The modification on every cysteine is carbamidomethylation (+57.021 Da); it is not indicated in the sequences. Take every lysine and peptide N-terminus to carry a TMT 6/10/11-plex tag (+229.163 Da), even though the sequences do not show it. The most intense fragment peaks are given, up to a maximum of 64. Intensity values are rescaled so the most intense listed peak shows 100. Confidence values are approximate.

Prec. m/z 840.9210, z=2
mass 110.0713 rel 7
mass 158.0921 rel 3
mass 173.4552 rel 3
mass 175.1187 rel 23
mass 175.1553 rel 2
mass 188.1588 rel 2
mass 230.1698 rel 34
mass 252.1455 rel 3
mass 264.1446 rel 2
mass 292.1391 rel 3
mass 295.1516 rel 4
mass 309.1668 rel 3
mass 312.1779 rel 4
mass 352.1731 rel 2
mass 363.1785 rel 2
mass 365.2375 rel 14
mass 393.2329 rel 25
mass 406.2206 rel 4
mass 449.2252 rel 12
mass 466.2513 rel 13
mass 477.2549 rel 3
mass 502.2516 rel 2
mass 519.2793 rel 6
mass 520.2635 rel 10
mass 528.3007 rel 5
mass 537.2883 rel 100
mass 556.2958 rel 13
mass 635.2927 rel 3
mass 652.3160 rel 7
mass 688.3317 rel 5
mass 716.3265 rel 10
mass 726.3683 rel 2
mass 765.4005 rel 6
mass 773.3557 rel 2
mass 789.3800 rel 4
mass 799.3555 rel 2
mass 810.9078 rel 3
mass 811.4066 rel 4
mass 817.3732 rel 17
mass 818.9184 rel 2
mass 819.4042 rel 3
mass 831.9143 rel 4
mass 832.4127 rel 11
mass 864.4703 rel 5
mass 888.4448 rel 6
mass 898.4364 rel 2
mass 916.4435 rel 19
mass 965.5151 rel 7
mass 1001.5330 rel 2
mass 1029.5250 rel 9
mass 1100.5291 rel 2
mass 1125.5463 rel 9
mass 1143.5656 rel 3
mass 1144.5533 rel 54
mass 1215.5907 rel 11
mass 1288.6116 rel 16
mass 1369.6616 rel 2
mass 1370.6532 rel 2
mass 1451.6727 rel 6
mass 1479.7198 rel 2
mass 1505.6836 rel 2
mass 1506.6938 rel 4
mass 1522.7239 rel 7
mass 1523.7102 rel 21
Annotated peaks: y1 175.1187 | y2 312.1779 | y4 466.2513 | y5 537.2883 | y6 652.3160 | y7 765.4005 | y8 864.4703 | y9 965.5151 | y10 1125.5463 | y11 1288.6116 | b1 393.2329 | b2 556.2958 | b3 716.3265 | b4 817.3732 | b5 916.4435 | b6 1029.5250 | b7 1144.5533 | b8 1215.5907 | b10 1369.6616 | y1-17 158.0921 | y2-17 295.1516 | y3-17 352.1731 | y4-17 449.2252 | y5-17 520.2635 | y6-17 635.2927 | b5-18 898.4364 | a1 365.2375 | a2 528.3007 | a3 688.3317 | a4 789.3800 | a5 888.4448 | a6 1001.5330 | parent-18(2+) 831.9143 | parent-17(2+) 832.4127 | internal PGH 292.1391 | internal APGH 363.1785 | immonium H 110.0713 | tag ion 230.1698 | b10 iso1 1370.6532
Potential peptides:
1. YYCTVIDAPGHR, secure, 99%
Chemical formula: C72[13C]4H114N19[15N]O21S
Monoisotopic mass: 1679.8293 Da
Precursor mass error: -1.1 ppm
Backbone bonds with an ion: 10 of 11
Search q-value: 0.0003
Measured neutral mass: 1679.827 Da
Order not shown by the fragments: P9-G10

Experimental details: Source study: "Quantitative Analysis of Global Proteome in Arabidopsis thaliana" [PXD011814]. Sample origin: Arabidopsis thaliana. Conditions of this sample: material: seedling. The sample was digested using trypsin. Spectra from Q Exactive, fragmentation method HCD.